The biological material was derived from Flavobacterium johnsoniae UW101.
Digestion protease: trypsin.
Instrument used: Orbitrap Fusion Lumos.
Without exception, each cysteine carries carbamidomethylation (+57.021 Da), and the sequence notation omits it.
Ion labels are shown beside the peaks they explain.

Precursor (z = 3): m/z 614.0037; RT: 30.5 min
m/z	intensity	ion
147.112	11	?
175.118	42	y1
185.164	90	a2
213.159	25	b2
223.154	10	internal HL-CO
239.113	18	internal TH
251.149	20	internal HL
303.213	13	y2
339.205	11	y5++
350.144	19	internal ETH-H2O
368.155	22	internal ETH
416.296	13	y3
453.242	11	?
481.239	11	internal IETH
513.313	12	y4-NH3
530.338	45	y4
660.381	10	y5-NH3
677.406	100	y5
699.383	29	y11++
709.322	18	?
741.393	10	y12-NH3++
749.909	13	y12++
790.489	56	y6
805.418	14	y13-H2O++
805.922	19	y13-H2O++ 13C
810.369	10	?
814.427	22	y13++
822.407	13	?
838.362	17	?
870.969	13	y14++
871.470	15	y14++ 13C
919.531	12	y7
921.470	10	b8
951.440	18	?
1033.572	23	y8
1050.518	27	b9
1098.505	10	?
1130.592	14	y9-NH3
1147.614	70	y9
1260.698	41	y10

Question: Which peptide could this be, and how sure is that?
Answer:
1) VIETHLNNELFNLKR (confidence 99%)

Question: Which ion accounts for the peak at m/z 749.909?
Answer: That's y12++ at m/z 749.909, in other words the last 12 residues (THLNNELFNLKR), charge 2+.

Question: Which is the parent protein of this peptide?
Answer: Tetracycline regulation of excision, RteC (Fjoh_4473, A5FBE3), residues 94 to 108.